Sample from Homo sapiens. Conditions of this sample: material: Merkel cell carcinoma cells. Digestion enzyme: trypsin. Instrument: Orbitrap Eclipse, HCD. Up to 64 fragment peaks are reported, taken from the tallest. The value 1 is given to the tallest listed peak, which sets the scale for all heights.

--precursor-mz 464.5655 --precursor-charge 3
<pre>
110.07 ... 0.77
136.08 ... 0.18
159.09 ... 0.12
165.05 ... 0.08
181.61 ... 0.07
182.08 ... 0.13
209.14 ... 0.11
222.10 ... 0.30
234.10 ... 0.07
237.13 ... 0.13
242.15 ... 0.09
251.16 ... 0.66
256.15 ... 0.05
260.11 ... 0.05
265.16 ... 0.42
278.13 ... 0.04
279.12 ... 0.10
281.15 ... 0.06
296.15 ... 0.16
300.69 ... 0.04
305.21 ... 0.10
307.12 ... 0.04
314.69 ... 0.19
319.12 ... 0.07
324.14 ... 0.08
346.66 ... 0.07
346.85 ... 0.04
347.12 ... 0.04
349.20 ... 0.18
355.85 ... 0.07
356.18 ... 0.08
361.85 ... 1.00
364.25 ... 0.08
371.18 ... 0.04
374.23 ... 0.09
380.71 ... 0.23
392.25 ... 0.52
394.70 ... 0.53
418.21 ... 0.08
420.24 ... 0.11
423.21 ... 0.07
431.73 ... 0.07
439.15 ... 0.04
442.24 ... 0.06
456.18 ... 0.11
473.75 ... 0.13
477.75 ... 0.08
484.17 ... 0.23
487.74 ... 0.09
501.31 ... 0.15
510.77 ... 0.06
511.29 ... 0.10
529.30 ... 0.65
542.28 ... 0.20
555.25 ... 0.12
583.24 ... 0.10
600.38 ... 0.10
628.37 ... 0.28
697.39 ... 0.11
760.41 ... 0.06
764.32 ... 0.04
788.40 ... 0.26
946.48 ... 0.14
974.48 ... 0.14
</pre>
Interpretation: [TMTpro]-SHVC[Carbamidomethyl]WHVY
Estimated confidence: high
Competing matches: none found
PTMs: a TMTpro tag on the N-terminus and carbamidomethylation on C4 | Formula: C58[13C]7H91N15[15N]2O15S | Calculated mass: 1390.6777 Da | Error: -2.2 ppm | Share of listed intensity explained: 59% | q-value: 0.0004 | Peptide ends: one end was not made by the enzyme
Fragment assignments:
182.08: y1
281.15: y2
418.21: y3
764.32: y5
392.25: b1
529.30: b2
265.16: b2^2
628.37: b3
314.69: b3^2
788.40: b4
394.70: b4^2
974.48: b5
487.74: b5^2
511.29: b2-18
256.15: b2-18^2
364.25: a1
501.31: a2
600.38: a3
760.41: a4
946.48: a5
209.14: HV-28 internal
237.13: HV internal
260.11: VC[Carbamidomethyl] internal
296.15: WH-28 internal
319.12: C[Carbamidomethyl]W-28 internal
324.14: WH internal
347.12: C[Carbamidomethyl]W internal
423.21: WHV internal
484.17: C[Carbamidomethyl]WH internal
583.24: HVC[Carbamidomethyl]W internal
110.07: immonium H
136.08: immonium Y
159.09: immonium W
305.21: intact tag